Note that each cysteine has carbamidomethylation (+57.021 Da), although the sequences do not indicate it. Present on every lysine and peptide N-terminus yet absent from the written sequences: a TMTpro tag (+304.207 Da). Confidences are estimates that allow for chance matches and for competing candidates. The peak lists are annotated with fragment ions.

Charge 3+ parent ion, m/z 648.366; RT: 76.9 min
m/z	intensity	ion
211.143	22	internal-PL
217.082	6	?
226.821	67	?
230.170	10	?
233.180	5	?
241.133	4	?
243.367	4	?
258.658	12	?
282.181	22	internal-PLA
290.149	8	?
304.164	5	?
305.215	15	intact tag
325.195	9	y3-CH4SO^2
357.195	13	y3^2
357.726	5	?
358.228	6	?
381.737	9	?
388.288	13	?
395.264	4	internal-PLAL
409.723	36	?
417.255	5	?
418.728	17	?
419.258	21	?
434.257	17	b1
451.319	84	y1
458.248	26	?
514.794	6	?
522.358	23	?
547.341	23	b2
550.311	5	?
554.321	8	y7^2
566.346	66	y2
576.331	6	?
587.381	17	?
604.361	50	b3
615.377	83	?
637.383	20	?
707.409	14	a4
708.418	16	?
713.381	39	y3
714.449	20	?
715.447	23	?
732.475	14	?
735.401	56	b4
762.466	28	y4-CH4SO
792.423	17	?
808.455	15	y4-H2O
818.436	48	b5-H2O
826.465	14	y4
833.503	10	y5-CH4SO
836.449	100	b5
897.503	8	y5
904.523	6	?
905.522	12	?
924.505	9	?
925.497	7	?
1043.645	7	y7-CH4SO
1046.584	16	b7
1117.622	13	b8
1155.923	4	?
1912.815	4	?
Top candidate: EIGMTPLALM[Oxidation]DK
Probability correct: 99%
Modifications: oxidation on M10 | Intensity explained: 56% | Backbone bonds with an ion: 10 of 11 | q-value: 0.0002 | From protein: Translation initiation factor IF-2 (infB, Q6MMS6) | Protein's organism: Bdellovibrio bacteriovorus | Neutral mass: 1942.076 Da | Order taken from the database: P6-L7

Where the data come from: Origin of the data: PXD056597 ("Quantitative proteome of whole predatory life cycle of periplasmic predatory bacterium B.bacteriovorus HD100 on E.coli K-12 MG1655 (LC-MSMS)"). The sample comes from Bdellovibrio bacteriovorus HD100. Conditions of this sample: strain: HD100 and K-12 MG1655; material: cell pellet; genotype: wild type; medium: Ca/HEPES buffer. Cleavage enzyme: trypsin. MS/MS acquired on Orbitrap Fusion Lumos.